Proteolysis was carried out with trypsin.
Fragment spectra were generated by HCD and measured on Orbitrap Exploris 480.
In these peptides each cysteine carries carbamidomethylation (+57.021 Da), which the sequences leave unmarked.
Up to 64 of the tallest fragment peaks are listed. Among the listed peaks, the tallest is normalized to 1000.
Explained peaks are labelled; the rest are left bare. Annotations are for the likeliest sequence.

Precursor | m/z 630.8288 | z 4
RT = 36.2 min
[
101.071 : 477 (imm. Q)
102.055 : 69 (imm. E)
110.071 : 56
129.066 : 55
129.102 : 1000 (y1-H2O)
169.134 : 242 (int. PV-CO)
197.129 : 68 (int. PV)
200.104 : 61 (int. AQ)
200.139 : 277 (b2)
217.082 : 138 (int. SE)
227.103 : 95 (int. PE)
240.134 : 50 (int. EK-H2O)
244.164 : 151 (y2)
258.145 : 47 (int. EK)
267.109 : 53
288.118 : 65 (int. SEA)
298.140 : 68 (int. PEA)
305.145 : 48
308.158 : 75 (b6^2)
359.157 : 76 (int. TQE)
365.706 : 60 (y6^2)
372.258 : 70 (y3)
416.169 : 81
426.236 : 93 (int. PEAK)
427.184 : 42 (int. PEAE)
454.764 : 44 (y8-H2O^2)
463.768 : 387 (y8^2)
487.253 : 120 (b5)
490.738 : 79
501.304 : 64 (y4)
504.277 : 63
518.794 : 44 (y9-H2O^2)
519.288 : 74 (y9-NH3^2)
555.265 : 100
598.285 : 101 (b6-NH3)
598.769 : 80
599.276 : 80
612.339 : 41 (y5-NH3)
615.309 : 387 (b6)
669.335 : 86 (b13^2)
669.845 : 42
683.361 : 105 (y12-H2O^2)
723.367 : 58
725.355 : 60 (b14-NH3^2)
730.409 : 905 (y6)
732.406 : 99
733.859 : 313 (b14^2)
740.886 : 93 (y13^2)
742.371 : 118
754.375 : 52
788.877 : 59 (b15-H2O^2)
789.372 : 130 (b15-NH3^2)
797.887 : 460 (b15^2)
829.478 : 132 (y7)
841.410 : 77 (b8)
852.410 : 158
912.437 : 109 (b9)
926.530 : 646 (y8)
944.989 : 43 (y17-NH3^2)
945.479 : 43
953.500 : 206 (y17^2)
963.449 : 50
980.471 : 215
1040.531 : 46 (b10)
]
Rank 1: AKSEAQPEAKPEAEQPVTQEKPK (99%)
PTMs: none
Formula: C108H178N30O39
Calculated monoisotopic mass: 2519.2867 Da
Error: -0.3 ppm
Share of listed intensity explained: 84%
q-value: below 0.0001
Observed mass: 2519.286 Da